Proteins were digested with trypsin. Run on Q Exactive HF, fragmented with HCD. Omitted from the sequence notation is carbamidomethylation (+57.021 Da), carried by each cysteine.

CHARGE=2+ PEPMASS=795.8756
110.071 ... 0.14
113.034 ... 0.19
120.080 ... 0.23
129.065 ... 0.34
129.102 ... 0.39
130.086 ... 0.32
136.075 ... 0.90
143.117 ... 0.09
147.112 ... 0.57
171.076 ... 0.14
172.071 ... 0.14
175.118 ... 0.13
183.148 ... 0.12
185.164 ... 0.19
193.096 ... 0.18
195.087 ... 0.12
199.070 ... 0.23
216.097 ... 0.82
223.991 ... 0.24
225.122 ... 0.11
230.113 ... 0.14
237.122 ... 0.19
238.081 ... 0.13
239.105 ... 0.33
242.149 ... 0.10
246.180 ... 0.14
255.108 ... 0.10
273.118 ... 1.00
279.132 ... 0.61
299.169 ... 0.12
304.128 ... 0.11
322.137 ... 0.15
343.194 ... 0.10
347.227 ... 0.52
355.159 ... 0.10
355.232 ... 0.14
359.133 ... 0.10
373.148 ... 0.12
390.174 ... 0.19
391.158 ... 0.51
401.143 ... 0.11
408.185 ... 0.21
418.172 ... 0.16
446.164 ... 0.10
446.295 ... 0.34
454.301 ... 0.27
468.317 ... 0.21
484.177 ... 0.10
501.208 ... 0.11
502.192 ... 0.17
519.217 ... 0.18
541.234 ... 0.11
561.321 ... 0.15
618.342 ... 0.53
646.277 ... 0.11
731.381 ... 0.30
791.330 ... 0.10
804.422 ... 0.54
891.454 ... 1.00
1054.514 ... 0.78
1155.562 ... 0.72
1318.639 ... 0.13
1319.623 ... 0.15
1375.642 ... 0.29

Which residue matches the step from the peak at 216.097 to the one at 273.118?
The spacing comes out at 57.021. That corresponds to glycine (G), residue mass 57.021.

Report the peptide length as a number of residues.
The peptide is 14 residues long.

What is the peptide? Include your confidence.
TNGYTYSWGDVTVK, 99%

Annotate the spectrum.
273.118  b3
891.454  y8
136.075  imm Y
216.097  b2
1054.514  y9
1155.562  y10
147.112  y1
804.422  y7
618.342  y6
347.227  y3
129.102  y1-H2O
446.295  y4
130.086  y1-NH3
1375.642  y12
199.070  b2-NH3
519.217  b5-H2O
418.172  b4-H2O
561.321  y5
322.137  int. GYT
246.180  y2
172.071  int. NG
304.128  int. GYT-H2O
255.108  b3-H2O
446.164  int. SWGD
359.133  int. WGD

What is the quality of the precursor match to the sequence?
The deviation from the calculated m/z of 795.8754 is +0.3 ppm.